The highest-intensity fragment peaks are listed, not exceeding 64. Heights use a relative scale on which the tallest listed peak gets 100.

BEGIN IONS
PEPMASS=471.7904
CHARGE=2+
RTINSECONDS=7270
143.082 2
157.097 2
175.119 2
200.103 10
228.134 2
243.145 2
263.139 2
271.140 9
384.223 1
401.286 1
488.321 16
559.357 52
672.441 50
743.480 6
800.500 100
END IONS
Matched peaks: 488.321 -> y4, 559.357 -> y5, 672.441 -> y6, 800.500 -> y7, 143.082 -> b2, 271.140 -> b3, 384.223 -> b4, 243.145 -> a3, 200.103 -> internal AQ
Sequences that fit:
1) AAQLAIRVT - firm
Theoretical neutral mass: 941.5658 Da | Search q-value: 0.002 | Order taken from the database: I6-T9

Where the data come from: Sample source (organism): Homo sapiens. Decellularized tissue sections; ECM enriched, solubilized in 8 M urea, reduced, alkylated, Lys-C and trypsin digested; label-free nanoUPLC-MS/MS (Orbitrap), Mascot search. Digest: trypsin. The spectra were recorded on Q Exactive.